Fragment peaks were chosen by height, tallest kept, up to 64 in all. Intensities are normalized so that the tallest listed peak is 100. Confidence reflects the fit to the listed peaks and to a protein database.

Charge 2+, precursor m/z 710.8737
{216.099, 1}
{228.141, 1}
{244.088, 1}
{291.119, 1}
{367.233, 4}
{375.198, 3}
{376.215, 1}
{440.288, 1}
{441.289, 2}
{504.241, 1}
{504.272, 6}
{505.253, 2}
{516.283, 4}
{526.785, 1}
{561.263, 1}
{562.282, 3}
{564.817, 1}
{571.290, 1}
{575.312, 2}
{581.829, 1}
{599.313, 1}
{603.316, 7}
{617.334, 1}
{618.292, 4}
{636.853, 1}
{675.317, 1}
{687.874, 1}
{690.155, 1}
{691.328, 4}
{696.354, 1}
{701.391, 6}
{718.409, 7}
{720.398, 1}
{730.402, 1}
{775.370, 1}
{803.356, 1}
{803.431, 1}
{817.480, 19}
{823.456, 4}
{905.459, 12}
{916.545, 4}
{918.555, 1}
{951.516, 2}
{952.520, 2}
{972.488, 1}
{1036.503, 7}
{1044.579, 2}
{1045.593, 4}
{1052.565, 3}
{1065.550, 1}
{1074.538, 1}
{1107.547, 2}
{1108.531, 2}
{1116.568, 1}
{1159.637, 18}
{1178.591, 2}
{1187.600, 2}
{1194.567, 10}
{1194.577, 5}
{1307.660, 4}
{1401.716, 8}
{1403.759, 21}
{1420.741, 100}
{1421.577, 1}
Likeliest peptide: LLSAMK[+86.0368]EDAAASK (90%)
Modifications: hydroxyisobutyrylation on K6 | Molecular formula: C60H105N15O22S | Monoisotopic mass: 1419.7279 Da | Mass error: +3.5 ppm | Explained intensity: 48% | Species: Mus musculus | Neutral mass: 1419.733 Da | Order taken from the database: D8-A9, S12-K13
Fragment annotation:
prec	1420.741
y8	905.459
y11	1194.567
y9	1036.503
y7	691.328
b5	516.283
b4-H2O	367.233
y12	1307.660
y6	562.282
y10	1107.547
b11	1187.600
b10	1116.568
y4	376.215

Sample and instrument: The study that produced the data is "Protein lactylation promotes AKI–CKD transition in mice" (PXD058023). organism=Mus musculus. Peptides were generated by digestion with trypsin. Mass spectrometer: timsTOF Pro. Fragments with a clear isotope pattern were recalculated as singly charged ions.